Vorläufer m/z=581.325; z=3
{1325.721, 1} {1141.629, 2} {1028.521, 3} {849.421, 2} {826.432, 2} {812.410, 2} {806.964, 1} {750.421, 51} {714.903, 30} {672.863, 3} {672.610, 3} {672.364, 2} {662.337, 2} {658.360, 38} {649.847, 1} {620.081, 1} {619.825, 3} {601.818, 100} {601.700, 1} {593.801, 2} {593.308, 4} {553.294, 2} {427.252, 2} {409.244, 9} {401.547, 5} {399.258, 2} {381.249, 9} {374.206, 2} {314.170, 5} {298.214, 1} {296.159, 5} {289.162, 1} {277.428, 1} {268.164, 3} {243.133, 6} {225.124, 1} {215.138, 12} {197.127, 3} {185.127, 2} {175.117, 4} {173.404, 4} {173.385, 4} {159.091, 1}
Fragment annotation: {"y1": 175.117, "y9^2": 553.294, "y10^2": 601.818, "y11^2": 658.360, "y12^2": 714.903, "y13^2": 750.421, "y14^2": 806.964, "b2": 243.133, "b3": 314.170, "b4": 427.252, "y7-NH3": 812.410, "y10-NH3^2": 593.308, "y11-NH3^2": 649.847, "b2-H2O": 225.124, "b3-H2O": 296.159, "b4-H2O": 409.244, "a2": 215.138, "a4": 399.258, "internal LA": 185.127, "internal LAL": 298.214, "internal LPY": 374.206}
Top candidate: ELALLPYLARPTNDR
ID confidence: 0.99
Monoisotopic mass: 1740.9523 Da
Intensity explained: 82%
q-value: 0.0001
Observed mass: 1740.953 Da

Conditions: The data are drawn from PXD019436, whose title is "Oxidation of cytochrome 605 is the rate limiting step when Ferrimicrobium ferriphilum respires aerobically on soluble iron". The analysed material came from Ferrimicrobium acidiphilum DSM 19497. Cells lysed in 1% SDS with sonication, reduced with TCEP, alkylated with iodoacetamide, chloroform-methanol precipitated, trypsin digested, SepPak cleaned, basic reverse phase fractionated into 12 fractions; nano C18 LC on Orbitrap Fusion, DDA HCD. Sample conditions: run type: fraction series; strain: DSM 19497; material: cells; fraction: basic reverse phase fraction 02. The protein sample was treated with trypsin for digestion. The fragmentation method was HCD, and the measurements were made on Orbitrap Fusion.